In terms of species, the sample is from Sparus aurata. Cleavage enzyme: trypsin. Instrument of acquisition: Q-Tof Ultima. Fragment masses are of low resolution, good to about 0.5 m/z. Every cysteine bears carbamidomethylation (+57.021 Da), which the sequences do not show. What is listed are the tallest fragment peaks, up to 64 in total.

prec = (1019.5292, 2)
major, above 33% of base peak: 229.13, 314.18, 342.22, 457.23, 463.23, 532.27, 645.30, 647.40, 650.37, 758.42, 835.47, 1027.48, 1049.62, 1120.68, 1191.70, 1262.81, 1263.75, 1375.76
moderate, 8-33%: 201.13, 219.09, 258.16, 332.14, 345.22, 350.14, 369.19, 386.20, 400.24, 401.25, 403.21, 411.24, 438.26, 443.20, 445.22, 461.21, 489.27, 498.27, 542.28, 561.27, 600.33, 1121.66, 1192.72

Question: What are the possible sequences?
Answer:
- MSMLEALAAATINAAYALGR 0.99

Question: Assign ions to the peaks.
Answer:
* 201.13 = b2-18
* 219.09 = b2
* 332.14 = b3-18
* 345.22 = y3
* 350.14 = b3
* 445.22 = b4-18
* 463.23 = b4
* 561.27 = y5-18 or y11^2
* 645.30 = b6-18
* 650.37 = y6
* 758.42 = b7-18
* 835.47 = y8
* 1049.62 = y10
* 1120.68 = y11
* 1121.66 = y11 iso1
* 1191.70 = y12
* 1192.72 = y12 iso1
* 1262.81 = y13
* 1263.75 = y13 iso1
* 1375.76 = y14